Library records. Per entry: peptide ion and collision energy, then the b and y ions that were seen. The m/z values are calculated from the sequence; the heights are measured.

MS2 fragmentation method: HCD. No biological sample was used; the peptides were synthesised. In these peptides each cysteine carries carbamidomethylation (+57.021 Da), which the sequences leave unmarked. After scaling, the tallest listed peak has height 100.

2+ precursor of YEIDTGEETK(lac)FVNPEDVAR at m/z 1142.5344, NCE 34
[175.119 35] = y1
[246.156 13] = y2
[293.113 74] = b2
[345.224 74] = y3
[406.197 6] = b3
[460.251 25] = y4
[521.224 7] = b4
[686.347 100] = y6
[800.390 80] = y7
[899.458 55] = y8
[1046.526 66] = y9
[1246.643 36] = y10
[1347.690 46] = y11
[1476.733 25] = y12
[1605.776 9] = y13
[1662.797 27] = y14
[1763.845 16] = y15
[1878.872 13] = y16

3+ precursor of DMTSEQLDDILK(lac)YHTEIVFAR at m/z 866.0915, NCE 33
[175.119 41] = y1
[246.156 9] = y2
[247.075 54] = b2
[348.122 25] = b3
[393.224 12] = y3
[486.767 10] = y8^2
[492.293 17] = y4
[605.377 16] = y5
[668.356 19] = y10^2
[724.898 23] = y11^2
[734.420 10] = y6
[781.440 15] = y12^2
[835.467 46] = y7
[838.954 34] = y13^2
[896.467 56] = y14^2
[953.009 22] = y15^2
[972.526 74] = y8
[1017.039 9] = y16^2
[1125.076 16] = y18^2
[1135.589 100] = y9
[1335.706 46] = y10
[1448.790 22] = y11
[1791.928 11] = y14

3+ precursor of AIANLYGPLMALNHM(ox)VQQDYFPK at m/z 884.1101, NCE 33
[147.113 16] = y1
[185.128 61] = b2
[244.166 100] = y2
[256.166 16] = b3
[370.208 33] = b4
[391.234 22] = y3
[483.293 19] = b5
[554.297 19] = y4
[646.356 3] = b6
[654.806 3] = y10^2
[669.324 7] = y5
[797.383 7] = y6
[803.888 5] = y13^2
[869.408 3] = y14^2
[925.441 10] = y7
[974.476 8] = y16^2
[1002.987 16] = y17^2
[1024.510 8] = y8
[1084.519 13] = y18^2
[1141.061 5] = y19^2
[1171.545 4] = y9
[1233.601 4] = y21^2
[1308.604 7] = y10
[1422.647 9] = y11
[1535.731 5] = y12
[1606.768 4] = y13

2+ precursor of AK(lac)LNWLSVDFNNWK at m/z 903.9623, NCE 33
[147.113 5] = y1
[272.160 100] = b2
[333.192 13] = y2
[385.245 27] = b3
[447.235 16] = y3
[499.287 8] = b4
[561.278 20] = y4
[685.367 12] = b5
[708.346 28] = y5
[798.451 2] = b6
[823.373 31] = y6
[868.444 2] = y13^2
[922.442 18] = y7
[1009.474 65] = y8
[1122.558 42] = y9
[1308.637 19] = y10
[1422.680 20] = y11
[1535.764 13] = y12

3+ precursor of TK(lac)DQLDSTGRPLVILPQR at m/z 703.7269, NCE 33
[175.119 15] = y1
[257.161 2] = y4^2
[302.171 16] = b2
[303.178 4] = y2
[400.230 4] = y3
[417.198 9] = b3
[513.314 3] = y4
[545.257 3] = b4
[574.867 2] = y10^2
[625.391 5] = y11^2
[626.398 6] = y5
[658.341 2] = b5
[668.907 27] = y12^2
[725.467 2] = y6
[726.420 27] = y13^2
[782.962 25] = y14^2
[846.991 28] = y15^2
[904.505 100] = y16^2
[935.604 11] = y8
[1004.563 5] = y17^2

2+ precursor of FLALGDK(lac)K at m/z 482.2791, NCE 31
[147.113 6] = y1
[261.160 58] = b2
[316.684 2] = y5^2
[332.197 21] = b3
[347.229 39] = y2
[352.203 1] = y6^2
[408.745 1] = y7^2
[462.256 4] = y3
[502.302 1] = b5
[519.277 40] = y4
[617.329 2] = b6
[632.361 30] = y5
[703.398 100] = y6
[816.483 9] = y7

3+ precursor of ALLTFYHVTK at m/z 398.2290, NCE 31
[147.113 46] = y1
[185.128 78] = b2
[242.648 4] = y4^2
[248.160 31] = y2
[298.213 1] = b3
[324.179 15] = y5^2
[347.229 25] = y3
[397.713 45] = y6^2
[448.237 60] = y7^2
[473.263 1] = b8^2
[484.288 56] = y4
[504.779 54] = y8^2
[561.321 1] = y9^2
[647.351 85] = y5
[794.420 100] = y6
[846.451 1] = b7
[895.467 63] = y7
[1008.551 1] = y8

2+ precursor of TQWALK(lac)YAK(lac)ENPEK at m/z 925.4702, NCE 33
[147.113 96] = y1
[230.114 100] = b2
[276.155 11] = y2
[373.208 35] = y3
[416.193 25] = b3
[487.230 18] = b4
[616.294 18] = y5
[787.896 15] = b12^2
[816.410 30] = y6
[887.447 30] = y7
[963.493 23] = b7
[1050.510 73] = y8
[1250.626 33] = y9
[1363.689 27] = b10
[1363.710 27] = y10
[1434.747 22] = y11
[1574.785 38] = b12

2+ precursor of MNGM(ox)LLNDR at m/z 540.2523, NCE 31
[175.119 98] = y1
[246.091 31] = b2
[290.146 12] = y2
[303.112 21] = b3
[315.682 1] = y5^2
[389.200 3] = y6^2
[404.189 63] = y3
[417.711 2] = y7^2
[450.148 10] = b4
[517.273 100] = y4
[563.232 1] = b5
[630.357 84] = y5
[777.392 13] = y6
[790.359 1] = b7
[834.414 62] = y7
[948.457 25] = y8

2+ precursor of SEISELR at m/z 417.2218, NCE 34
[175.119 45] = y1
[217.082 61] = b2
[288.203 64] = y2
[330.166 5] = b3
[417.246 27] = y3
[504.278 92] = y4
[546.241 1] = b5
[617.362 100] = y5
[746.404 4] = y6

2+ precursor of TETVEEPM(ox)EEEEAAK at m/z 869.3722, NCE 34
[147.113 19] = y1
[218.150 7] = y2
[231.098 93] = b2
[289.187 10] = y3
[332.145 62] = b3
[418.230 14] = y4
[431.214 6] = b4
[525.226 35] = y9^2
[547.272 18] = y5
[676.315 15] = y6
[805.357 12] = y7
[952.393 9] = y8
[1049.446 100] = y9
[1178.488 28] = y10
[1307.531 29] = y11
[1406.599 9] = y12
[1507.647 11] = y13

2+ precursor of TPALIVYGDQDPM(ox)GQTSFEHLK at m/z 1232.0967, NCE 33
[199.108 28] = b2
[270.145 75] = b3
[383.229 100] = b4
[397.256 15] = y3
[496.313 58] = b5
[526.298 10] = y4
[595.381 31] = b6
[673.367 9] = y5
[758.445 7] = b7
[861.446 17] = y7
[1046.526 13] = y9
[1173.579 8] = b11
[1290.615 44] = y11
[1705.749 10] = y15